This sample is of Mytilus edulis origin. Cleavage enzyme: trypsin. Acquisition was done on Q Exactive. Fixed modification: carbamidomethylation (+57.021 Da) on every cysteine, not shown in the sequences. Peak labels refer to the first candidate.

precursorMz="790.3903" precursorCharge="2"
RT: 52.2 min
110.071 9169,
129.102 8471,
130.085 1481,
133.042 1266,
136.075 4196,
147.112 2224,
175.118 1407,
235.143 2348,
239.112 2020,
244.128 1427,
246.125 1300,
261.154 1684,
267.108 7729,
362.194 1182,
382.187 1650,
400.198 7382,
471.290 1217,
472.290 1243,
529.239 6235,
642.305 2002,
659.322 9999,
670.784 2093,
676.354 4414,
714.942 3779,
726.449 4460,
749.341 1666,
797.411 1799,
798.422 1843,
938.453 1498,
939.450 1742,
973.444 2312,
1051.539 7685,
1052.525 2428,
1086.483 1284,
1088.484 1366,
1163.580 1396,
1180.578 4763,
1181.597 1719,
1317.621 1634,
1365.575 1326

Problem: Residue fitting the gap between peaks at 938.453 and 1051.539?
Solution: Between the peaks lies a gap of 113.086, matching leucine or isoleucine (L/I), for which the residue mass is 113.084.

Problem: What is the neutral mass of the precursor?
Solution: 1578.766 Da; that is (m/z − 1.00728) times 2.

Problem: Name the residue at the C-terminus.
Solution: K, lysine.

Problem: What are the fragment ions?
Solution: 147.112 -> y1; 261.154 -> y2; 676.354 -> y6; 938.453 -> y8; 1051.539 -> y9; 1180.578 -> y10; 659.322 -> y11^2+; 400.198 -> b3; 529.239 -> b4; 129.102 -> y1-H2O; 130.085 -> y1-NH3; 244.128 -> y2-NH3; 382.187 -> b3-H2O; 235.143 -> a2; 239.112 -> internal HE-CO; 267.108 -> internal HE; 110.071 -> H immonium; 136.075 -> Y immonium; 939.450 -> y8 isotope

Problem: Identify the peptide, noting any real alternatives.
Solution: {"YVHELFDKADTNK": "99%"}